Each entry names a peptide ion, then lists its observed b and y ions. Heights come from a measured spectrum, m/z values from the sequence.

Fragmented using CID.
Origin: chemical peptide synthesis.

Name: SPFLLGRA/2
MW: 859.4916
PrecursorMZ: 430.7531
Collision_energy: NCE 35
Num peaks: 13
185.092 13 b2
246.156 4 y2
303.178 66 y3
332.160 28 b3
338.711 37 y6²⁺
386.229 35 b7²⁺
387.237 35 y7²⁺
416.262 100 y4
445.245 27 b4
529.346 40 y5
558.329 30 b5
615.350 2 b6
676.414 39 y6

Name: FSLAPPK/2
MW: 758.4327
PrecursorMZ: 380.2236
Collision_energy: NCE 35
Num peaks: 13
147.113 2 y1
206.631 34 y4²⁺
235.108 47 b2
244.166 3 y2
263.173 3 y5²⁺
341.218 51 y3
348.192 8 b3
412.255 40 y4
419.229 20 b4
516.282 2 b5
525.340 100 y5
612.372 24 y6
613.334 9 b6

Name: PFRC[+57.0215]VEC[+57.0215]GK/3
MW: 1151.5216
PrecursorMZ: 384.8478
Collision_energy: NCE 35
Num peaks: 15
147.113 1 y1
204.134 2 y2
245.128 1 b2
281.134 2 b4²⁺
330.668 4 b5²⁺
364.165 8 y3
395.189 3 b6²⁺
454.707 24 y7²⁺
475.205 6 b7²⁺
493.208 7 y4
503.715 3 b8²⁺
528.242 100 y8²⁺
592.276 1 y5
660.329 1 b5
789.371 2 b6

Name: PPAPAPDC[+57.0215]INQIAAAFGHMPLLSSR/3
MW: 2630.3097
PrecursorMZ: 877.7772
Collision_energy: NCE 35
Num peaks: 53
262.151 3 y2
266.150 4 b3
288.179 2 y5²⁺
336.706 3 y6²⁺
349.183 7 y3
363.203 2 b4
402.226 4 y7²⁺
434.240 16 b5
462.267 5 y4
470.755 12 y8²⁺
499.266 14 y9²⁺
531.293 3 b6
572.800 19 y10²⁺
575.351 8 y5
608.319 9 y11²⁺
646.320 18 b7
672.404 100 y6
679.356 19 y13²⁺
735.898 13 y14²⁺
799.927 8 y15²⁺
803.444 59 y7
806.350 24 b8
913.491 10 y17²⁺
914.944 46 b18²⁺
919.434 17 b9
940.503 31 y8
980.464 49 b19²⁺
993.506 21 y18²⁺
997.525 61 y9
1028.990 7 b20²⁺
1033.477 15 b10
1051.020 6 y19²⁺
1085.532 17 b21²⁺
1099.546 42 y20²⁺
1135.064 11 y21²⁺
1142.074 23 b22²⁺
1144.593 53 y10
1161.536 30 b11
1183.591 60 y22²⁺
1185.590 15 b23²⁺
1215.630 27 y11
1219.109 9 y23²⁺
1229.106 10 b24²⁺
1267.636 14 y24²⁺
1274.620 8 b12
1286.667 18 y12
1345.657 5 b13
1357.704 24 y13
1416.694 4 b14
1470.789 3 y14
1487.731 10 b15
1634.800 4 b16
1691.821 8 b17

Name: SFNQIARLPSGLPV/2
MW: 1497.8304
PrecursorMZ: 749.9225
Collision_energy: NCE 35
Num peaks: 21
215.139 10 y2
328.223 2 y3
477.209 2 b4
569.329 35 y6
586.315 12 b11²⁺
590.293 5 b5
632.872 3 y12²⁺
642.857 71 b12²⁺
661.330 3 b6
682.413 14 y7
691.383 10 b13²⁺
706.406 2 y13²⁺
817.432 12 b7
838.515 11 y8
909.552 19 y9
930.516 50 b8
1022.636 6 y10
1027.568 2 b9
1114.600 4 b10
1171.622 5 b11
1284.706 100 b12

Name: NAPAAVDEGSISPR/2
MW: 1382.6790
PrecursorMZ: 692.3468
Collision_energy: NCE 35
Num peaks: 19
272.172 3 y2
359.204 13 y3
425.214 3 b5
472.288 1 y4
524.283 4 b6
559.320 2 y5
599.807 100 y12²⁺
616.341 3 y6
635.325 3 y13²⁺
639.310 1 b7
745.384 3 y7
768.352 2 b8
860.411 12 y8
959.479 7 y9
1025.490 9 b11
1030.516 4 y10
1101.553 1 y11
1112.522 4 b12
1198.606 6 y12